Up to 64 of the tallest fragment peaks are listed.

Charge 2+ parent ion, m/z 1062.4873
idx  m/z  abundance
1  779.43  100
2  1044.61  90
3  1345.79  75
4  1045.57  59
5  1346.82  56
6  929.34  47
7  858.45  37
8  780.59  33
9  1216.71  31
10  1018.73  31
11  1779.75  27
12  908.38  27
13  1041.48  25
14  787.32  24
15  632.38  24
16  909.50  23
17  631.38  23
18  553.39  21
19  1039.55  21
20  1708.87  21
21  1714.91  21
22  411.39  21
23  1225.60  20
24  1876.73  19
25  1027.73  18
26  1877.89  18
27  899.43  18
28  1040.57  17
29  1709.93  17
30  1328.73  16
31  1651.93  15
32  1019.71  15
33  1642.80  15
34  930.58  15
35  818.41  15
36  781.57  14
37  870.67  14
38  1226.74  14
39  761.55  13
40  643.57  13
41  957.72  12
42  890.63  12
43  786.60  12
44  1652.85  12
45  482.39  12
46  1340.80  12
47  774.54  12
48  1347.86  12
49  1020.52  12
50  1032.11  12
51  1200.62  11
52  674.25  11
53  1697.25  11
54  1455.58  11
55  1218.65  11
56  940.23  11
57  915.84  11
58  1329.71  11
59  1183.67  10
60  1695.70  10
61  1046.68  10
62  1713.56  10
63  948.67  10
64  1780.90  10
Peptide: KTDAGPTNNWMEPEAAYTK (prob. 99%)
Modifications: none
Calculated monoisotopic mass: 2122.9630 Da
Precursor mass error: -1.4 ppm
Explained intensity: 46%
Bonds covered: 10 of 18
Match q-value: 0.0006
Neutral mass: 2122.960 Da
Specificity: one end was not made by the enzyme
Order not shown by the fragments: K1-D3, P6-N9, P13-E14, Y17-K19
Annotation: 411.39 [y3], 482.39 [y4], 779.43 [y7], 908.38 [y8], 1039.55 [y9], 1225.60 [y10], 1651.93 [y14], 1708.87 [y15], 1779.75 [y16], 899.43 [b9], 1216.71 [b11], 1345.79 [b12], 786.60 [b14^2], 1642.80 [b15], 1328.73 [b12-NH3], 1695.70 [b16-H2O], 553.39 [y5 or b6-NH3], 890.63 [y16^2 or y8-H2O], 780.59 [y7 M+1], 1040.57 [y9 M+1], 1226.74 [y10 M+1], 1329.71 [b12-NH3 M+1], 1346.82 [b12 M+1], 1652.85 [y14 M+1], 1709.93 [y15 M+1], 1780.90 [y16 M+1]

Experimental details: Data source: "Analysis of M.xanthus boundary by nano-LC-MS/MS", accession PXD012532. Organism: Myxococcus xanthus DK 1622. Proteins were digested with trypsin. Fragmentation was carried out by CID, with LTQ Orbitrap Velos as the instrument. Fragment m/z values are accurate only to about 0.5.